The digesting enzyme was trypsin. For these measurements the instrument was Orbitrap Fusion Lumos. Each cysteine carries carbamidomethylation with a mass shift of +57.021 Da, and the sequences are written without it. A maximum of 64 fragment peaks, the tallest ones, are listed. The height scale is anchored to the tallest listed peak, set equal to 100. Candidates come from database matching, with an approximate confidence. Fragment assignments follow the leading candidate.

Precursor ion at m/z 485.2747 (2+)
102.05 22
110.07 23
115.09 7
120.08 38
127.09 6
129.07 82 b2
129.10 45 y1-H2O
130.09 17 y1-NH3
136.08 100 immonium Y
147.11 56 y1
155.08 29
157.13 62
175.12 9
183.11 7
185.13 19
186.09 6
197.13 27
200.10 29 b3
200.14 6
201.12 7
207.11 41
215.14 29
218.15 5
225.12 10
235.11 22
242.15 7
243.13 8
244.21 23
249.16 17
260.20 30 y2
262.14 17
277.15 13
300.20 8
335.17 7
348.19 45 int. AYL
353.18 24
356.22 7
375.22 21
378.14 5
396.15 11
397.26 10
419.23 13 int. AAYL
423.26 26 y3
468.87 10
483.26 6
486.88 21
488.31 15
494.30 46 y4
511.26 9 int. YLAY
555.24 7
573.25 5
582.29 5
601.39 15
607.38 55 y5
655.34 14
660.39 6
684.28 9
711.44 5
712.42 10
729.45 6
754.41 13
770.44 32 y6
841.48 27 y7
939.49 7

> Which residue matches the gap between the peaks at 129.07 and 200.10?
The residue matching the gap of 71.03 is alanine (A), residue mass 71.04.

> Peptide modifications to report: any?
The answer is no.

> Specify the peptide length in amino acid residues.
Residues: 9.

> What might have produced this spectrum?
GAAYLAYLK (firm)

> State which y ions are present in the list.
y1, y2, y3, y4, y5, y6 and y7.

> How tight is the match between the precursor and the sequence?
Using the theoretical m/z of 485.2738, one obtains an error of +1.8 ppm.

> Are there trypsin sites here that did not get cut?
Missed cleavages: none.